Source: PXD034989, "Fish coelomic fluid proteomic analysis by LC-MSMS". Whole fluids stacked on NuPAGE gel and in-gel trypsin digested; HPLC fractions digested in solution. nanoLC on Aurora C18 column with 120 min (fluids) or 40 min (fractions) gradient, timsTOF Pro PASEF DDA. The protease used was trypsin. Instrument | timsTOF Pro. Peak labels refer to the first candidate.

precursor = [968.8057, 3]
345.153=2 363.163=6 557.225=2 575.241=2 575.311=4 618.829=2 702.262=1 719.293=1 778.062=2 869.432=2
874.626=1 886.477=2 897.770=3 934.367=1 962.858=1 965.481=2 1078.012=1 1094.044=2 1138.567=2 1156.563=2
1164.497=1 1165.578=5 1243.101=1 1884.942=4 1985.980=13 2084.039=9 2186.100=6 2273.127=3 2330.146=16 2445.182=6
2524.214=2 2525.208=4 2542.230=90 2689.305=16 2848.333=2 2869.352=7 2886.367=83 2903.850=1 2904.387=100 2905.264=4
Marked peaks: 345.153 = b3-H2O, 363.163 = b3, 557.225 = b5-H2O, 575.241 = b5, 575.311 = y5, 618.829 = y11(2+), 702.262 = b7-NH3, 719.293 = b7, 869.432 = y15(2+), 886.477 = y8, 1165.578 = y21(2+), 1884.942 = y16, 1985.980 = y17, 2186.100 = y19, 2273.127 = y20, 2330.146 = y21, 2445.182 = y22, 2524.214 = y23-H2O, 2525.208 = y23-NH3, 2542.230 = y23, 2689.305 = y24, 2904.387 = precursor
Candidate: QSFPDGSTVTFEC[Carbamidomethyl]VIGHRPVDLEASR (90%)
Monoisotopic mass: 2903.3872 Da | Mass error: +2.8 ppm | Share of listed intensity explained: 70% | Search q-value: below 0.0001 | Observed mass: 2903.395 Da | Order taken from the database: Q1-S2, T8-V9, E12-I15, G16-R18, P19-D21, L22-R26